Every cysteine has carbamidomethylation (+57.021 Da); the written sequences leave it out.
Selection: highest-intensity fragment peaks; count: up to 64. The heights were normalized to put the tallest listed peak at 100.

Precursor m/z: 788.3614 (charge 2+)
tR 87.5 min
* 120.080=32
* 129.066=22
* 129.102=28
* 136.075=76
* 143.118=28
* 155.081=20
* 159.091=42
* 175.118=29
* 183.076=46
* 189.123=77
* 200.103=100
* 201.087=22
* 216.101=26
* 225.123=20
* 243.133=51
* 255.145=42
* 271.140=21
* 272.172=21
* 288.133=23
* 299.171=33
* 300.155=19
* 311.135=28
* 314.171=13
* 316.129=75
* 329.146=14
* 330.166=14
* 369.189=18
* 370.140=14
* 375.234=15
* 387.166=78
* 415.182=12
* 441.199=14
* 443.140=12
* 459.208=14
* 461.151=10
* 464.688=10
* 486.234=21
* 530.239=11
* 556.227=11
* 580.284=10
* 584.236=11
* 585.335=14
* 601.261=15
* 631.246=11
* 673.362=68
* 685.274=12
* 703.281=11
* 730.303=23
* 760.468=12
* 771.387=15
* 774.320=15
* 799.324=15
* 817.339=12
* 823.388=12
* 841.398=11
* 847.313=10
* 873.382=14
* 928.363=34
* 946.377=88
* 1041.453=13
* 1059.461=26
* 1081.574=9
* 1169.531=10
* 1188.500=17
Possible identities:
1) WEAVDESELEAQAV (0.99)
Formula: C68H102N16O27 | Calculated monoisotopic mass: 1574.7100 Da | Bond coverage: 10 of 13 | Observed mass: 1574.708 Da
Annotation: 946.377 (b8); 387.166 (b3); 189.123 (y2); 316.129 (b2); 159.091 (immonium W); 928.363 (b8-H2O); 299.171 (y3-H2O); 311.135 (internal EAQ-H2O); 1059.461 (b9); 288.133 (a2); 730.303 (b6); 271.140 (internal AQA); 486.234 (b4); 300.155 (y3-NH3); 1188.500 (b10); 799.324 (b7-H2O); 601.261 (b5); 329.146 (internal EAQ); 459.208 (internal ESEL); 330.166 (internal SEL); 1041.453 (b9-H2O); 314.171 (internal LEA); 415.182 (internal EAVD); 817.339 (b7); 461.151 (internal DESE)

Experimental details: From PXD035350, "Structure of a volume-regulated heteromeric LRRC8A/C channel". Species in the dataset: Homo sapiens and Mus musculus. Peptides were produced with trypsin as the protease. Spectra from Orbitrap Exploris 480.